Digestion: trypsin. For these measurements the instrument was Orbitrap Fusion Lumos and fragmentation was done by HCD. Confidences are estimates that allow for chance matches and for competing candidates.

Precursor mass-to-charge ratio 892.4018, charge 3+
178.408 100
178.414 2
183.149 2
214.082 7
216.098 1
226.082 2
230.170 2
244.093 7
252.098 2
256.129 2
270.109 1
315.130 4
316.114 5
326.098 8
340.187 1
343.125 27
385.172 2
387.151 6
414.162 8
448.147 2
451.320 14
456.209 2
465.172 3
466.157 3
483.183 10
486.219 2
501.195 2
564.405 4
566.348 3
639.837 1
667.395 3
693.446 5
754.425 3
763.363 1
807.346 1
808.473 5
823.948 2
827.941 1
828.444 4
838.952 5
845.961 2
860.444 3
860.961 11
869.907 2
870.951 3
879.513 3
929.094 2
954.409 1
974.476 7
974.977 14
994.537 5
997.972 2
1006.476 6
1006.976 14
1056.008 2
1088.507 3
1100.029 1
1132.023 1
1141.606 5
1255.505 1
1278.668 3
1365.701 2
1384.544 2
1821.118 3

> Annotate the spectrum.
451.32 = y1 +K(+304.21), 564.41 = y2 +I, 693.45 = y3 +E, 808.47 = y4 +D, 879.51 = y5 +A, 994.54 = y6 +D, 1141.61 = y7 +F, 1278.67 = y8 +H, 639.84 = y8 2+, 1365.70 = y9 +S, 763.36 = y10 2+ +C(+57.02), 1006.48 = y14 2+, 214.08 = b2 +(+42.01)-GN, 343.13 = b3 +E, 414.16 = b4 +A, 501.20 = b5 +S, 974.48 = y14-CH4SO 2+, 326.10 = b3-NH3, 483.18 = b5-H2O, 315.13 = a3, 316.11 = internal ADE, 340.19 = internal PLE, 974.98 = y14-CH4SO 2+ isotope, 1006.98 = y14 2+ isotope

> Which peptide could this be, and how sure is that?
(+42.01)-GNEASYPLEM(+15.99)C(+57.02)SHFDADEIK(+304.21) [0.99]

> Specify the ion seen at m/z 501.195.
Peak at m/z 501.195, assigned b5: the first 5 residues (GNEAS), charge 1+.